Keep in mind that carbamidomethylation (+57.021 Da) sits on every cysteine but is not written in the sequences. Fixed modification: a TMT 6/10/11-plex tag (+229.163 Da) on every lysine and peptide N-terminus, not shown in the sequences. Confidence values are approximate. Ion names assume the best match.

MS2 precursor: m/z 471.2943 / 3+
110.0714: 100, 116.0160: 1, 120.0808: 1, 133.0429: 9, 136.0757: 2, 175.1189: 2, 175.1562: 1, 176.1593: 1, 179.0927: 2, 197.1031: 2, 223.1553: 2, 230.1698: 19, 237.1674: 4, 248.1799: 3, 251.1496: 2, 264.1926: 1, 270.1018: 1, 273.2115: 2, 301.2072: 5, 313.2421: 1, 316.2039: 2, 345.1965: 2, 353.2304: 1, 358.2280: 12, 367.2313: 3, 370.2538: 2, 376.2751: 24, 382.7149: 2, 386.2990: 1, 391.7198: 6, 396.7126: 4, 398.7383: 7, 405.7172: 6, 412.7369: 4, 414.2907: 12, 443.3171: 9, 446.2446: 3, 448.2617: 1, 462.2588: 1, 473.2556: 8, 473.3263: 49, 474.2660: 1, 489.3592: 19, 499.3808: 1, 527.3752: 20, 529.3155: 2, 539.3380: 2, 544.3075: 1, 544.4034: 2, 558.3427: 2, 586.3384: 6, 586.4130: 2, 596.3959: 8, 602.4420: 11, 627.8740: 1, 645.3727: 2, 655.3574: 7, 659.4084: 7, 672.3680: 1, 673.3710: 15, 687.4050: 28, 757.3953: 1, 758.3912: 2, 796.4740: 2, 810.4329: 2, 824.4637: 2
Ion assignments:
ion	m/z
y1 +K	376.2751
y2 +L	489.3592
y3 +L	602.4420
y4 2+ +H	370.2538
b1 +D	345.1965
b2 +Q	473.2556
b3 +L	586.3384
b4 +S	673.3710
b5 +H	810.4329
b5 2+	405.7172
b6 2+ +L	462.2588
b4-H2O	655.3574
b5-H2O 2+	396.7126
a3	558.3427
a4	645.3727
internal-HL-CO	223.1553
internal-HL	251.1496
immonium H	110.0714
cleaved tag	230.1698
Peptide call: DQLSHLLK - firm, 99%
Calculated monoisotopic mass: 1410.8600 Da
Mass error: +0.7 ppm
Matched intensity: 50%
Bond coverage: 7 of 7
Protein's organism: Gallus gallus
Residues whose order the peaks leave open: none

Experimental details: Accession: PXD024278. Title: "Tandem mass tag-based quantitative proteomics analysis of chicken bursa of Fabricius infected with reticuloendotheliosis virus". The sample was prepared from Gallus gallus. Sample conditions: strain: specific-pathogen-free chicken; material: bursa of Fabricius; fraction: 8. Cleavage enzyme: trypsin. Setup: Q Exactive Plus, HCD.